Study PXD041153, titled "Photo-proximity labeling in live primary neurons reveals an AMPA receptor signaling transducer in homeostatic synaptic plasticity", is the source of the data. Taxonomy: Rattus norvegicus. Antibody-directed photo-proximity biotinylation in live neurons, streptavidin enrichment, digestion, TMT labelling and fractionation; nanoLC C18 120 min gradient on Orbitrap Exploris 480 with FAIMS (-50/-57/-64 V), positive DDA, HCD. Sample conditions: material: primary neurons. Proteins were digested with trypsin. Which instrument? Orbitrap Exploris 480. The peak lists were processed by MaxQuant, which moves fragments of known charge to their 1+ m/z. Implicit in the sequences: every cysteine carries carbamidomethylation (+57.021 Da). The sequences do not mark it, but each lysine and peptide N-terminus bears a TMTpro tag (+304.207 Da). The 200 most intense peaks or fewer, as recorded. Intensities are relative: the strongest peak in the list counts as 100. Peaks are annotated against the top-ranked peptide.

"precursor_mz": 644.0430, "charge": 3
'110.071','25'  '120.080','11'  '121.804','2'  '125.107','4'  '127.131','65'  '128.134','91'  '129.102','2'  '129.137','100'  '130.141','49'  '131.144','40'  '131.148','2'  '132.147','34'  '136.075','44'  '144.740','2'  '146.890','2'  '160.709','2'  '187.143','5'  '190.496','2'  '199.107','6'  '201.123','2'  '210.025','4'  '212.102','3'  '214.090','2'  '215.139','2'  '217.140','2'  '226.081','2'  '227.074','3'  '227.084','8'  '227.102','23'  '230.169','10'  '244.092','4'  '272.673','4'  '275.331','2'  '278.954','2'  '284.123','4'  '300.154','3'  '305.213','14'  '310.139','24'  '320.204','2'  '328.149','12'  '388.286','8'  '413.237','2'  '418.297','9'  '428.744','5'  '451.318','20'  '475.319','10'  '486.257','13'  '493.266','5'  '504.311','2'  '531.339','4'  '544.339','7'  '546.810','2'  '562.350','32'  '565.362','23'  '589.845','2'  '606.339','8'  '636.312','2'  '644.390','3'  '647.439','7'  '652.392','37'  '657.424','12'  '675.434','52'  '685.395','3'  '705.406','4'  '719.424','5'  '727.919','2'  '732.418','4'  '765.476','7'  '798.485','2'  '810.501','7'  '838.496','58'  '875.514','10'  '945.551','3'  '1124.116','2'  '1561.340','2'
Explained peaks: y1 (451.318), y2 (565.362), y3 (652.392), y4 (765.476), y7^2+ (546.810), b2 (475.319), b3 (562.350), b4 (675.434), b5 (838.496), b3-18 (544.339), b4-18 (657.424), a4 (647.439), a5 (810.501), internal TL-28 (187.143), internal PE-28 (199.107), internal IS (201.123), internal TL (215.139), internal PE (227.102), internal PET-18 (310.139), internal PET (328.149), imm. Y (136.075), cleaved tag (305.213), reporter ion (127.131), reporter ion (128.134), reporter ion (129.137), reporter ion (130.141), reporter ion (131.144), reporter ion (131.148), reporter ion (132.147)
Sequences that fit:
1) GISIYPETLSNK (98%)
Molecular formula: C75[13C]14H146N16[15N]4O26; Precursor mass error: +0.2 ppm; Share of listed intensity explained: 79%; Backbone bonds with an ion: 8 of 11; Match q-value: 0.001; Source protein: Synaptotagmin-11 (Syt11, O08835); Protein's organism: Rattus norvegicus; Measured neutral mass: 1929.107 Da; Stretches of unproven order: G1-I2, P6-T8